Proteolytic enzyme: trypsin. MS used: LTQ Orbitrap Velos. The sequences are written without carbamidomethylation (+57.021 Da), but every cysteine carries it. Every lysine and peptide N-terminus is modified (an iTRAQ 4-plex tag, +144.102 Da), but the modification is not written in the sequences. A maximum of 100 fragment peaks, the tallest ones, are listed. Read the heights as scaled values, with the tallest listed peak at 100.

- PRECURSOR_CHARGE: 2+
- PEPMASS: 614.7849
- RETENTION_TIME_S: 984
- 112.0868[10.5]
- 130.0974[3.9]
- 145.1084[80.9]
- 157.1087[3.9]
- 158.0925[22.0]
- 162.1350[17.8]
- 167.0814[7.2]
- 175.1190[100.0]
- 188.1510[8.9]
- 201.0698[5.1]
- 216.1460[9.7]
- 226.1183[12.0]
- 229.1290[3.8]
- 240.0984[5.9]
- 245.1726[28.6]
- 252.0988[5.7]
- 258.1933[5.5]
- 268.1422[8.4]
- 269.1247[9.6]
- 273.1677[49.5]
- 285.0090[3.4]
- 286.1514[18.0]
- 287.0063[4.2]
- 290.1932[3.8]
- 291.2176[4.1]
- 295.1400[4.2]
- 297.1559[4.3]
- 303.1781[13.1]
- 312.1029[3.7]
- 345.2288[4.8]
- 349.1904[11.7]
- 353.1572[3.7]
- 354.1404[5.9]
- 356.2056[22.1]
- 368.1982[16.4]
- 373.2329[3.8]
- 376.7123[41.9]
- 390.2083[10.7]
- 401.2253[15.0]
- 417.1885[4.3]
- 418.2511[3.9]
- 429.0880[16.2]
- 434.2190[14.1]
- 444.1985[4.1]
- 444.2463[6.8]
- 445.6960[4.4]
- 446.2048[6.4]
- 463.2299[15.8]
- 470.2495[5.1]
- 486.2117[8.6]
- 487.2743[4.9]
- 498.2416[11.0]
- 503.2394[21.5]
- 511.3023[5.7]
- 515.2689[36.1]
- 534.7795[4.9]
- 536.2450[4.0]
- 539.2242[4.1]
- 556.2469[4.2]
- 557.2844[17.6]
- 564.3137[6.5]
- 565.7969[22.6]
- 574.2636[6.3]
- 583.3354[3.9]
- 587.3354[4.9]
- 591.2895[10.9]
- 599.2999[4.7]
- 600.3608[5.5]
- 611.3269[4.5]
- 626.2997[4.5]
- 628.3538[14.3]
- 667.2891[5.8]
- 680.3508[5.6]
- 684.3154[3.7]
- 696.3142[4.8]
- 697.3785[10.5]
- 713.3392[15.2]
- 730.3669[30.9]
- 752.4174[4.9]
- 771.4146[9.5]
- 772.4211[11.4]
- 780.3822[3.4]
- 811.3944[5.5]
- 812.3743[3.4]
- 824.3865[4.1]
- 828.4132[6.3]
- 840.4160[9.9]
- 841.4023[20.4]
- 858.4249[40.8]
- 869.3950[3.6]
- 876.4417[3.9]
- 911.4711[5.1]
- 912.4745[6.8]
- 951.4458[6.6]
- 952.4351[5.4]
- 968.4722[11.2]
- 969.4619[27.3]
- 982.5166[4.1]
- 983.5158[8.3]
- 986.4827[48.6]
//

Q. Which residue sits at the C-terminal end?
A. Residue: arginine (R).

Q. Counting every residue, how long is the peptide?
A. Peptide length = 8 residues.

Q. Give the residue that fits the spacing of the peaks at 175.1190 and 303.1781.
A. The gap is 128.0591, which matches glutamine (Q), residue mass 128.0586.

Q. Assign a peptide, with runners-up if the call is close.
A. QQNIS(ph)MQR, 0.99

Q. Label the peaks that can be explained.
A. 112.0868 imm(R-NH3), 145.1084 tag ion, 157.1087 y1-H2O, 158.0925 y1-NH3, 175.1190 y1, 245.1726 a1, 273.1677 b1, 286.1514 y2-NH3, 303.1781 y2, 373.2329 a2, 401.2253 b2, 417.1885 y3-NH3, 434.2190 y3, 487.2743 a3, 498.2416 b3-NH3, 503.2394 y4-H3PO4, 515.2689 b3, 565.7969 parent-H3PO4++, 600.3608 a4, 611.3269 b4-NH3, 628.3538 b4, 697.3785 b5-H3PO4, 730.3669 y6-H3PO4, 828.4132 b6-H3PO4, 858.4249 y7-H3PO4

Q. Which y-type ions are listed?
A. y1, y2 and y3.